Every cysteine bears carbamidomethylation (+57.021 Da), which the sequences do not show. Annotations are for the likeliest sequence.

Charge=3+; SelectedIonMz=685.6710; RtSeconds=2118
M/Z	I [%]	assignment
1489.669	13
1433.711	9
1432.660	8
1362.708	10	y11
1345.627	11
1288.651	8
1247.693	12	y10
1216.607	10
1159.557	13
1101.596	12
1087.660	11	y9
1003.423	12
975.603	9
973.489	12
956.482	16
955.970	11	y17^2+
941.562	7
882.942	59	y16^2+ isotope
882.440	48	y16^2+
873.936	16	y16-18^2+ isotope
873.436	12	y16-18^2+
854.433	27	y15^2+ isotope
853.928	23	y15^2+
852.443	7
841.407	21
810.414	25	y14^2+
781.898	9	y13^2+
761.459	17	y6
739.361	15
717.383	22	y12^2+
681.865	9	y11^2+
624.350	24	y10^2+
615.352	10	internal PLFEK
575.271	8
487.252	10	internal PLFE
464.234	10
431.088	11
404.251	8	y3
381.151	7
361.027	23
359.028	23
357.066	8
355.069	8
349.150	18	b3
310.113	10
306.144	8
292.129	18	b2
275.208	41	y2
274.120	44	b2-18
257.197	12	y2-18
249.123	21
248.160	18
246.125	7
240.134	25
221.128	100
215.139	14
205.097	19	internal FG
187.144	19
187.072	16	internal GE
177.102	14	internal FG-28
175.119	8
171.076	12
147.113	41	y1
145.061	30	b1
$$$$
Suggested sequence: [Carbamyl]-TFGSGEADCGLRPLFEKK, probability 99%
Share of listed intensity explained: 54% | Cleavages seen: 13 of 17 | Taxon: Homo sapiens | Measured neutral mass: 2053.991 Da | Order not shown by the fragments: G10-R12, P13-F15

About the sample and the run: Sample species: Homo sapiens. Sample details: material: lung tissue; clinical group: lung squamous cell carcinoma tumor; method: label-free LC-MS/MS, Q Exactive, basic reversed-phase fractionation; fraction: bRPLC fraction 11. Digestion of the proteins employed trypsin. The spectra were recorded with HCD fragmentation.